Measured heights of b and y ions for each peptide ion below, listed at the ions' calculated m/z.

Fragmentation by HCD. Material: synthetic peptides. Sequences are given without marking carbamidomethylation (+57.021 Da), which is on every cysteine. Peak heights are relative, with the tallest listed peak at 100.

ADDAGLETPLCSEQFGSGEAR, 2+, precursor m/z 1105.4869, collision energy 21
- 175.119,"11" [y1]
- 246.156,"12" [y2]
- 302.098,"5" [b3]
- 373.135,"4" [b4]
- 375.199,"4" [y3]
- 430.157,"9" [b5]
- 432.220,"13" [y4]
- 519.252,"8" [y5]
- 543.241,"32" [b6]
- 576.274,"31" [y6]
- 672.284,"49" [b7]
- 719.325,"8" [y13^2+]
- 723.342,"21" [y7]
- 769.849,"9" [y14^2+]
- 773.331,"82" [b8]
- 834.370,"4" [y15^2+]
- 851.401,"13" [y8]
- 870.384,"2" [b9]
- 890.912,"7" [y16^2+]
- 919.423,"18" [y17^2+]
- 954.941,"9" [y18^2+]
- 980.443,"7" [y9]
- 983.468,"11" [b10]
- 1012.455,"5" [y19^2+]
- 1067.475,"20" [y10]
- 1143.499,"8" [b11]
- 1227.506,"17" [y11]
- 1230.531,"2" [b12]
- 1340.590,"2" [y12]
- 1359.573,"4" [b13]
- 1437.643,"100" [y13]
- 1487.632,"5" [b14]
- 1538.690,"40" [y14]
- 1634.700,"6" [b15]
- 1667.733,"18" [y15]
- 1691.722,"1" [b16]
- 1778.754,"2" [b17]
- 1780.817,"2" [y16]
- 1837.839,"2" [y17]
- 1964.818,"2" [b19]

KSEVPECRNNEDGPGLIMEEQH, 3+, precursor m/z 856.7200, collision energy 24
- 156.077,"71" [y1]
- 284.135,"12" [y2]
- 345.177,"12" [b3]
- 413.178,"12" [y3]
- 444.245,"29" [b4]
- 673.261,"18" [y5]
- 729.818,"65" [b12^2+]
- 758.328,"12" [b13^2+]
- 786.345,"6" [y6]
- 835.365,"12" [b15^2+]
- 891.907,"24" [b16^2+]
- 948.449,"24" [b17^2+]
- 949.910,"6" [y16^2+]
- 1062.957,"100" [y18^2+]
- 1078.491,"12" [b19^2+]
- 1110.525,"24" [y10]
- 1112.491,"12" [y19^2+]
- 1143.012,"24" [b20^2+]
- 1207.042,"35" [b21^2+]
- 1220.529,"29" [y21^2+]

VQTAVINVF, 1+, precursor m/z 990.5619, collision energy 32
- 166.086,"1" [y1]
- 228.134,"100" [b2]
- 265.155,"6" [y2]
- 329.182,"38" [b3]
- 379.198,"3" [y3]
- 400.219,"100" [b4]
- 492.282,"1" [y4]
- 499.287,"56" [b5]
- 612.372,"11" [b6]
- 726.414,"8" [b7]
- 825.483,"12" [b8]

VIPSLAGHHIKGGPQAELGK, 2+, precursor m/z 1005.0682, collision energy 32
- 204.134,"5" [y2]
- 213.160,"5" [b2]
- 317.218,"10" [y3]
- 446.261,"5" [y4]
- 517.298,"5" [y5]
- 686.378,"6" [y13^2+]
- 714.889,"4" [y14^2+]
- 750.408,"6" [y15^2+]
- 775.446,"7" [b8]
- 799.431,"4" [y8]
- 806.950,"5" [y16^2+]
- 856.452,"15" [y9]
- 898.992,"100" [y18^2+]
- 903.505,"6" [b18^2+]
- 912.505,"5" [b9]
- 955.534,"4" [y19^2+]
- 984.547,"10" [y10]
- 1025.589,"8" [b10]
- 1097.631,"8" [y11]
- 1153.684,"3" [b11]
- 1234.690,"14" [y12]
- 1428.771,"9" [y14]
- 1499.808,"7" [y15]
- 1796.977,"6" [y18]

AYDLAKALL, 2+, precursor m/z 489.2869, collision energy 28
- 132.102,"34" [y1]
- 235.108,"58" [b2]
- 245.186,"7" [y2]
- 316.223,"1" [y3]
- 350.135,"68" [b3]
- 444.318,"27" [y4]
- 453.768,"7" [y8^2+]
- 463.219,"7" [b4]
- 515.355,"54" [y5]
- 534.256,"8" [b5]
- 628.439,"35" [y6]
- 662.351,"7" [b6]
- 733.388,"30" [b7]
- 743.466,"100" [y7]
- 846.472,"18" [b8]
- 906.529,"4" [y8]

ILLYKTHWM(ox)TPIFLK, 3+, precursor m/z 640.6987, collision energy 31
- 147.113,"48" [y1]
- 204.136,"5" [y3^2+]
- 227.175,"69" [b2]
- 260.197,"25" [y2]
- 340.259,"10" [b3]
- 407.265,"17" [y3]
- 594.815,"9" [y9^2+]
- 617.402,"16" [y5]
- 645.339,"16" [y10^2+]
- 652.347,"10" [b10^2+]
- 700.873,"10" [b11^2+]
- 709.387,"25" [y11^2+]
- 718.450,"12" [y6]
- 757.415,"13" [b12^2+]
- 790.918,"54" [y12^2+]
- 830.950,"4" [b13^2+]
- 847.460,"100" [y13^2+]
- 865.485,"13" [y7]
- 904.002,"23" [y14^2+]
- 1051.564,"15" [y8]
- 1188.623,"8" [y9]
- 1289.671,"10" [y10]

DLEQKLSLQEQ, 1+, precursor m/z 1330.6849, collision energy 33
- 147.076,"9" [y1]
- 229.118,"39" [b2]
- 276.119,"4" [y2]
- 358.161,"54" [b3]
- 404.178,"4" [y3]
- 486.219,"49" [b4]
- 517.262,"3" [y4]
- 604.294,"2" [y5]
- 614.314,"22" [b5]
- 717.378,"4" [y6]
- 727.398,"100" [b6]
- 814.430,"48" [b7]
- 845.473,"22" [y7]
- 927.515,"18" [b8]
- 973.531,"7" [y8]
- 1055.573,"10" [b9]
- 1102.574,"3" [y9]
- 1184.616,"8" [b10]
- 1215.658,"2" [y10]

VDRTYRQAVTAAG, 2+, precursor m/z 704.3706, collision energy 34
- 147.076,"11" [y2]
- 215.103,"3" [b2]
- 218.114,"4" [y3]
- 319.161,"3" [y4]
- 371.204,"9" [b3]
- 396.212,"10" [b6^2+]
- 460.241,"8" [b7^2+]
- 495.759,"6" [b8^2+]
- 545.294,"7" [b9^2+]
- 595.817,"12" [b10^2+]
- 597.323,"100" [y11^2+]
- 631.336,"15" [b11^2+]
- 635.315,"3" [b5]
- 654.836,"5" [y12^2+]
- 666.855,"14" [b12^2+]
- 773.426,"2" [y8]
- 791.416,"3" [b6]
- 936.490,"4" [y9]
- 1037.537,"11" [y10]

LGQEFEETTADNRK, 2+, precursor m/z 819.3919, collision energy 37
- 147.113,"7" [y1]
- 171.113,"17" [b2]
- 299.171,"36" [b3]
- 303.214,"5" [y2]
- 417.257,"100" [y3]
- 428.214,"12" [b4]
- 532.284,"14" [y4]
- 603.321,"16" [y5]
- 605.789,"7" [y10^2+]
- 670.310,"5" [y11^2+]
- 704.369,"34" [y6]
- 805.416,"48" [y7]
- 934.459,"49" [y8]
- 1063.501,"50" [y9]
- 1210.570,"48" [y10]
- 1339.612,"22" [y11]

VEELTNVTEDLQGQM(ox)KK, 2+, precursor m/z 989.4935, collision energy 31
- 147.113,"4" [y1]
- 229.118,"56" [b2]
- 275.208,"6" [y2]
- 358.161,"83" [b3]
- 422.243,"15" [y3]
- 471.245,"17" [b4]
- 550.302,"4" [y4]
- 572.293,"12" [b5]
- 607.323,"42" [y5]
- 686.336,"17" [b6]
- 703.851,"6" [y12^2+]
- 735.382,"17" [y6]
- 754.375,"19" [y13^2+]
- 785.404,"25" [b7]
- 810.917,"15" [y14^2+]
- 848.466,"27" [y7]
- 875.438,"19" [y15^2+]
- 939.959,"4" [y16^2+]
- 963.493,"29" [y8]
- 1092.535,"25" [y9]
- 1193.583,"100" [y10]
- 1292.651,"23" [y11]
- 1406.694,"21" [y12]
- 1507.742,"17" [y13]

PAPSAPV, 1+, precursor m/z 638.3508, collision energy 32
- 169.097,"27" [b2]
- 215.139,"100" [y2]
- 266.150,"9" [b3]
- 286.176,"25" [y3]
- 353.182,"22" [b4]
- 373.208,"6" [y4]
- 424.219,"65" [b5]
- 470.261,"86" [y5]
- 521.272,"2" [b6]
- 541.298,"8" [y6]

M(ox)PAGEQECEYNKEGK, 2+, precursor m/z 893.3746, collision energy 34
- 147.113,"18" [y1]
- 204.134,"73" [y2]
- 245.095,"100" [b2]
- 316.133,"58" [b3]
- 333.177,"59" [y3]
- 373.154,"8" [b4]
- 461.272,"59" [y4]
- 502.197,"14" [b5]
- 575.315,"56" [y5]
- 630.255,"9" [b6]
- 642.780,"7" [y10^2+]
- 735.812,"17" [y12^2+]
- 738.378,"51" [y6]
- 759.298,"10" [b7]
- 771.330,"30" [y13^2+]
- 819.857,"51" [y14^2+]
- 867.421,"29" [y7]
- 1027.451,"59" [y8]
- 1156.494,"55" [y9]
- 1284.552,"33" [y10]
- 1325.477,"9" [b11]
- 1413.595,"17" [y11]
- 1453.572,"14" [b12]
- 1470.617,"73" [y12]
- 1541.654,"34" [y13]
- 1638.706,"8" [y14]